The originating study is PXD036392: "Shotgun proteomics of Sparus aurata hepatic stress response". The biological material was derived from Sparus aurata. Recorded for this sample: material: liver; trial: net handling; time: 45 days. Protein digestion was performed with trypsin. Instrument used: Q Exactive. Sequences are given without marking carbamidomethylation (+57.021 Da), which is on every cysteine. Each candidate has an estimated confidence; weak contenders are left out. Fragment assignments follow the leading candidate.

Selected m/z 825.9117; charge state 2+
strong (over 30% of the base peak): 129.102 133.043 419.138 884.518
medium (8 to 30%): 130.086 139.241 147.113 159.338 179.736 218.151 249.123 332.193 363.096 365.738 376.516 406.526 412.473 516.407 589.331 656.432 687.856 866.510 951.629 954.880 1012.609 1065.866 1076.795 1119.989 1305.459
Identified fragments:
* 129.102 = y1-H2O
* 130.086 = y1-NH3
* 133.043 = C(cam) immonium
* 147.113 = y1
* 218.151 = y2
* 249.123 = a2
* 332.193 = y3
* 363.096 = internal CSD
* 419.138 = b3-H2O
* 589.331 = y6
* 687.856 = y13++
* 866.510 = y9-H2O
* 884.518 = y9
* 1012.609 = y10
Interpretation: EFCSDKPVVGSLNAK
Confidence in the match: very strong
Other candidates: nothing close
Molecular formula: C71H115N19O24S | Intensity explained: 66% | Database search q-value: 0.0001 | Precursor neutral mass: 1649.809 Da | Order not shown by the fragments: E1-F2, C3-D5, P7-V9, G10-L12